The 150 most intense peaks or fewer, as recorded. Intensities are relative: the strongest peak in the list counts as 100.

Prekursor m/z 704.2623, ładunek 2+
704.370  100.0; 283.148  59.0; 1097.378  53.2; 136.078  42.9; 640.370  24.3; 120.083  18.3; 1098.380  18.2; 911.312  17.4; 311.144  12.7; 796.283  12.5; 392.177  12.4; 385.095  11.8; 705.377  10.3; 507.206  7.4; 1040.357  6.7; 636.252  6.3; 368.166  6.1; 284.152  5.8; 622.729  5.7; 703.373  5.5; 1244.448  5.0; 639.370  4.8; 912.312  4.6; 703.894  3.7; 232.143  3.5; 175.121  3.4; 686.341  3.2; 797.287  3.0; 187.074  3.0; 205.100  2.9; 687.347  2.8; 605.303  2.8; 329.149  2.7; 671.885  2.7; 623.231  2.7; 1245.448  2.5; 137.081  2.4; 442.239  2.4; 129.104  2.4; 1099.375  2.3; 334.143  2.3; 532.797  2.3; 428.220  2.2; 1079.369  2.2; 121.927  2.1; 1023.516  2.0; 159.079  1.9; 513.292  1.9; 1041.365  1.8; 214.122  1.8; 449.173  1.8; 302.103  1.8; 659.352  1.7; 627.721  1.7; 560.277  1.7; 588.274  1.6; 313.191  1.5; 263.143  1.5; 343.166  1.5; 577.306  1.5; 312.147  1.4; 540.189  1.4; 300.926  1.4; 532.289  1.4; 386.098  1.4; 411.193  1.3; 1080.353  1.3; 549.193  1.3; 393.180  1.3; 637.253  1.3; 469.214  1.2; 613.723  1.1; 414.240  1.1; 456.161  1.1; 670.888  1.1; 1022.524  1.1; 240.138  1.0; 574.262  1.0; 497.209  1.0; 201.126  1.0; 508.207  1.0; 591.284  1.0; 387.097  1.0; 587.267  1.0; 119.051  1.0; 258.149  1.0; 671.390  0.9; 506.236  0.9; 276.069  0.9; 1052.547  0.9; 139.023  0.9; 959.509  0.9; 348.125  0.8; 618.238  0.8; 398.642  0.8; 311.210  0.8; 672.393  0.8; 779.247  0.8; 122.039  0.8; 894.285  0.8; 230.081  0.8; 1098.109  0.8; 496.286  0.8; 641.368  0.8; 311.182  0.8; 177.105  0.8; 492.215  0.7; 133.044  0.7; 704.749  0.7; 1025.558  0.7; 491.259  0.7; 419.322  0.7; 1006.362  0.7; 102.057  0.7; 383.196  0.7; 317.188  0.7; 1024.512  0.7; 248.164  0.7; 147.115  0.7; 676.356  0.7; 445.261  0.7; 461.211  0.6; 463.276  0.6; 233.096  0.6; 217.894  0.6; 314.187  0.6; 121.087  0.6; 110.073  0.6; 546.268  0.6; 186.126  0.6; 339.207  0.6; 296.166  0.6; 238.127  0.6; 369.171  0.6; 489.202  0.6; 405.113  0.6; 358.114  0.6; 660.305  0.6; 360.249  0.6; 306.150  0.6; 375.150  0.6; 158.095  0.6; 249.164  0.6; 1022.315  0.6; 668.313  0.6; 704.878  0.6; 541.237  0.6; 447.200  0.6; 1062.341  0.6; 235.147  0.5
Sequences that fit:
1. YFGEDC[+57.0215]EDC[+57.0215]GR [secure]
Modified residues: carbamidomethylation on C6 and carbamidomethylation on C9; Elemental formula: C56H78N16O23S2; Mass error: +16.6 ppm; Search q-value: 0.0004; Source protein: DNA helicase RecQ (recQ, A0A7Z8G3H6); Position in protein: 382-392; Species: Carnobacterium divergens; Precursor neutral mass: 1406.510 Da
Peak labels: 102.057 (Imm-E), 120.083 (Imm-F), 121.087 (Imm-F isotope), 133.044 (Imm-C(cam)), 136.078 (Imm-Y), 137.081 (Imm-Y isotope), 158.095 (y1-17), 159.079 (internal GE-28), 175.121 (y1), 177.105 (internal FG-28), 187.074 (internal GE), 205.100 (internal FG), 232.143 (y2), 276.069 (internal DC[+57.0215]), 283.148 (a2), 284.152 (a2 isotope), 302.103 (internal GED), 311.144 (b2), 312.147 (b2 isotope), 334.143 (internal FGE), 368.166 (b3), 369.171 (b3 isotope), 375.150 (y3-17), 392.177 (y3), 393.180 (y3 isotope), 398.642 (y6^2), 405.113 (internal EDC[+57.0215]), 449.173 (internal FGED), 456.161 (y7^2), 469.214 (a4), 497.209 (b4), 507.206 (y4), 508.207 (y4 isotope), 540.189 (y9-18^2), 549.193 (y9^2), 613.723 (y10-18^2), 618.238 (y5-18), 622.729 (y10^2), 623.231 (y10^2 isotope), 636.252 (y5), 637.253 (y5 isotope), 796.283 (y6), 797.287 (y6 isotope), 894.285 (y7-17), 911.312 (y7), 912.312 (y7 isotope), 1040.357 (y8), 1041.365 (y8 isotope), 1079.369 (y9-18), 1080.353 (y9-17), 1097.378 (y9), 1098.380 (y9 isotope), 1099.375 (y9 2nd isotope), 1244.448 (y10), 1245.448 (y10 isotope)

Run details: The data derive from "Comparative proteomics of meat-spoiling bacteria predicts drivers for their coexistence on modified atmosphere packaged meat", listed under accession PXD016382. Experimental condition: material: bacterial cells; medium: meat simulation medium; time: exponential growth phase. Protease used: trypsin. The mass spectrometer used was Q Exactive HF-X, with HCD as the fragmentation method.